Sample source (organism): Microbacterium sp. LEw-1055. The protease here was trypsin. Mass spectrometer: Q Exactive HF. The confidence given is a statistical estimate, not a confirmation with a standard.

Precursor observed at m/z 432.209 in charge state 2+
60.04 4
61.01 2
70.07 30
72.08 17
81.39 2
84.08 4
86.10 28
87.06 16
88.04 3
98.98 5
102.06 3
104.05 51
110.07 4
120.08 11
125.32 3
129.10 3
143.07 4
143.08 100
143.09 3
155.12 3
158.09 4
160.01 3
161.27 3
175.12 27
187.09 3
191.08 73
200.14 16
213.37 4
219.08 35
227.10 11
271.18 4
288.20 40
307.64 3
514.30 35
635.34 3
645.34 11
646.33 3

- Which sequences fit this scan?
  #1 SMMPEIR - high, 98%

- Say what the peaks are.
  191.08 [a2] | 104.05 [Imm-M] | 288.20 [y2] | 514.30 [y4] | 219.08 [b2] | 70.07 [Imm-P] | 86.10 [Imm-L/I] | 175.12 [y1] | 645.34 [y5] | 227.10 [int PE] | 271.18 [y2-NH3] | 60.04 [a1] | 158.09 [y1-NH3] | 102.06 [Imm-E]